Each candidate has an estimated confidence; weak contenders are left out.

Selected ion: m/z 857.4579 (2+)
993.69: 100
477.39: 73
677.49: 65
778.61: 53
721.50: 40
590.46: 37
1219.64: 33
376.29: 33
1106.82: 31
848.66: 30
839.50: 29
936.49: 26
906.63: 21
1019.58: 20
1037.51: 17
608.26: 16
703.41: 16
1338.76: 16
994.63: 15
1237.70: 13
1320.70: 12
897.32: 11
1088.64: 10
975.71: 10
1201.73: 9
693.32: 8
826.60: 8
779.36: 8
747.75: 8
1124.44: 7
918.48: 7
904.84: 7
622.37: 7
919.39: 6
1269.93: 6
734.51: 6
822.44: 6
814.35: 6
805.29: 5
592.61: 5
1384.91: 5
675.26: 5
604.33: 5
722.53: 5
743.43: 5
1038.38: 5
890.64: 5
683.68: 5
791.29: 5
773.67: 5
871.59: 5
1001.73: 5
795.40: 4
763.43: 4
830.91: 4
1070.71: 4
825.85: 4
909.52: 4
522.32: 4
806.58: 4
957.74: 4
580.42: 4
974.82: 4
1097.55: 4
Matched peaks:
- 376.29: y1+ +K[TMT6plex]
- 477.39: y2+ +T
- 590.46: y3+ +L
- 677.49: y4+ +S
- 778.61: y5+ +T
- 906.63: y6+ +Q
- 993.69: y7+ +S
- 1106.82: y8+ +I
- 1269.93: y9+ +Y
- 1384.91: y10+ +D
- 743.43: y11++ +T
- 608.26: b5+
- 721.50: b6+ +I
- 936.49: b8+ +SQ
- 1037.51: b9+ +T
- 1124.44: b10+ +S
- 1237.70: b11+ +L
- 1338.76: b12+ +T
- 975.71: y7-H2O+
- 1088.64: y8-H2O+
- 703.41: b6-H2O+
- 918.48: b8-H2O+
- 1019.58: b9-H2O+
- 1219.64: b11-H2O+
- 1320.70: b12-H2O+
- 580.42: a5+
- 693.32: y10++ or a6+
- 848.66: precursor-H2O++
- 722.53: b6+ 13C
- 994.63: y7+ 13C
- 1038.38: b9+ 13C
Match: VETDYISQTSLTK[TMT6plex] [near certain, 99%]
PTMs: a TMT 6/10/11-plex tag on K13 | Elemental formula: C72[13C]4H125N16[15N]O27 | Theoretical neutral mass: 1712.9035 Da | Precursor error: -1.3 ppm | Intensity explained: 78% | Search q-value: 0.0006 | From protein: Macrophage-expressed gene 1 protein (Mpeg1, A1L314) | Residues: 252-264

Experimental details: Material from Mus musculus was analysed. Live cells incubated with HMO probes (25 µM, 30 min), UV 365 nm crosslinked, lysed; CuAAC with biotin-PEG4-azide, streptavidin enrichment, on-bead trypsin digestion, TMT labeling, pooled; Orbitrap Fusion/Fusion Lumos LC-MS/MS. The sample: strain: RAW 264.7; material: macrophage cells; extract: streptavidin enrichment of probe-crosslinked proteins. Digested with trypsin. Ions fragmented via CID. Fragment m/z values are accurate only to about 0.5.